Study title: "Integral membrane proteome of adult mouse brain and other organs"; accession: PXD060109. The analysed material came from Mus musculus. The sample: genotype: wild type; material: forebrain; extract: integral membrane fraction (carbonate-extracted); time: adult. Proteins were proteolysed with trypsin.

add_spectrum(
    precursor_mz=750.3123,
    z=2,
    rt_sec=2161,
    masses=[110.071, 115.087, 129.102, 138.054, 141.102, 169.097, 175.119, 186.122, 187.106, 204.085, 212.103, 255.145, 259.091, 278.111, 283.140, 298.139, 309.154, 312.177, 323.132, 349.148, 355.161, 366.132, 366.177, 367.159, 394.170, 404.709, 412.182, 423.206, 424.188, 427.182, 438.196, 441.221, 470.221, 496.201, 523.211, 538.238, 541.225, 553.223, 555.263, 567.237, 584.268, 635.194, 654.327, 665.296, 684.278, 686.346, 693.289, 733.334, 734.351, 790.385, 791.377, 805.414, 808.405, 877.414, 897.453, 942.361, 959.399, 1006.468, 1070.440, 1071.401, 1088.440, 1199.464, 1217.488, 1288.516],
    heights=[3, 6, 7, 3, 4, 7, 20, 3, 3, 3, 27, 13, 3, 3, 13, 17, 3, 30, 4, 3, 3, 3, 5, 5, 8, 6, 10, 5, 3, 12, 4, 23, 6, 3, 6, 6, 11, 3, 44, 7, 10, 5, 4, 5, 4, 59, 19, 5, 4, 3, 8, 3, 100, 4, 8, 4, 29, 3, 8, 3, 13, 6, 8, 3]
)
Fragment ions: 808.405 = y7+; 555.263 = y4+; 312.177 = y2+; 959.399 = y8+; 212.103 = b3+; 441.221 = y3+; 175.119 = y1+; 693.289 = y12++; 298.139 = int PAE; 1088.440 = y9+; 255.145 = a4+; 283.140 = b4+; 427.182 = int PAEE; 541.225 = b6+; 412.182 = b5+; 394.170 = b5-H2O+; 1217.488 = y10+; 791.377 = y7-NH3+; 1070.440 = y9-H2O+; 169.097 = int PA; 538.238 = y4-NH3+; 1199.464 = y10-H2O+; 404.709 = y7++; 523.211 = b6-H2O+; 635.194 = int PAEEC[Trioxidation]G; 423.206 = y3-H2O+; 734.351 = y6-NH3+; 654.327 = y5+; 141.102 = int PA-CO; 110.071 = imm H; 355.161 = int GPAE; 1288.516 = y11+; 259.091 = int EE
Interpretation: GGPAEEC[Trioxidation]GPVNEHR
Assignment confidence: 90%
Molecular formula: C58H90N20O25S | Monoisotopic mass: 1498.6107 Da | Error: -0.4 ppm | Share of listed intensity explained: 72% | Bonds covered: 11 of 13 | Organism: Mus musculus | Order not shown by the fragments: G8-P9